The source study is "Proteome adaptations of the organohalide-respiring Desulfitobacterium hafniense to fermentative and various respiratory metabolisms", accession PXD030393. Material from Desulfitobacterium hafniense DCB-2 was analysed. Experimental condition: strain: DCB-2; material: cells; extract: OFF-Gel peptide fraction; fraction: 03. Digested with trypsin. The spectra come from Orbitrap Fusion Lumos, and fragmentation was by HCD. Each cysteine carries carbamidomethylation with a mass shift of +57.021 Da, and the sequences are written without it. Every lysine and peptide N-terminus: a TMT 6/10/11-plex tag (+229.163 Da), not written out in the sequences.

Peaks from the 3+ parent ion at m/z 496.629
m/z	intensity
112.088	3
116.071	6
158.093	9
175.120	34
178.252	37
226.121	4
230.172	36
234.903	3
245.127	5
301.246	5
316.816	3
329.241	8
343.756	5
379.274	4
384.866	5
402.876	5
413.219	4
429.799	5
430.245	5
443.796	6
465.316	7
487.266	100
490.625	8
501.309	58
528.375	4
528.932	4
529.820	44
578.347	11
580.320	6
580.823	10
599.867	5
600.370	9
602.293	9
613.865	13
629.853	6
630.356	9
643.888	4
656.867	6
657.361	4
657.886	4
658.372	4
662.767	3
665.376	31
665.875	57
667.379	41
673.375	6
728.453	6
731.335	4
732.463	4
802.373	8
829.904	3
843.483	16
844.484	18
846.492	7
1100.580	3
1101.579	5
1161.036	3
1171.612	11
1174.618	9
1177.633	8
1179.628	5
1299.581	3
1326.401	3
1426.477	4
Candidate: VKAEDGPASR
ID confidence: firm
Modified residues: only the fixed ones | Calculated mass: 1486.8509 Da | Intensity explained: 51% | Cleavages seen: 9 of 9 | Source protein: Carbon monoxide dehydrogenase (Dhaf_2798, B8FXA3) | Residues: 78-87 | Taxon: Desulfitobacterium hafniense
Peak labels: 112.088 (imm. R-NH3); 158.093 (y1-NH3); 175.120 (y1); 226.121 (int(GPA)); 230.172 (whole tag); 245.127 (y2-NH3); 301.246 (a1); 329.241 (b1); 343.756 (b2++); 379.274 (b3++); 413.219 (y4-NH3); 430.245 (y4); 443.796 (b4++); 487.266 (y5); 490.625 (parent-H2O+++); 501.309 (b5++); 529.820 (b6++); 578.347 (b7++); 580.320 (y9++); 602.293 (y6); 613.865 (b8++); 673.375 (int(KAED)); 731.335 (y7); 802.373 (y8)